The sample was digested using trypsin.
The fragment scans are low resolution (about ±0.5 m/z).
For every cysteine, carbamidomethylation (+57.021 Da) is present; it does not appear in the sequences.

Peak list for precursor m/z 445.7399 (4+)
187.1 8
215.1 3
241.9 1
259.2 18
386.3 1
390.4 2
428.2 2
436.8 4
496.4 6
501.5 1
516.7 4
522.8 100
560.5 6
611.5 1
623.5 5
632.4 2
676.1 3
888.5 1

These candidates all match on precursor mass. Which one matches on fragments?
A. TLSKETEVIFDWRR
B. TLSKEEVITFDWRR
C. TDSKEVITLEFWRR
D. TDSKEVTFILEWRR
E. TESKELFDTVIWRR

Option A. b and y ions matched: 11 for A, 9 for B, 3 for C, 4 for D and 3 for E.

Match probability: 0.99
Interpreted peaks: 259.2 -> y3++; 632.4 -> y4; 390.4 -> y5++; 496.4 -> y7++; 676.1 -> y10++; 522.8 -> y12+++; 560.5 -> y13+++; 215.1 -> b2; 888.5 -> b8; 623.5 -> b11-H2O++; 187.1 -> a2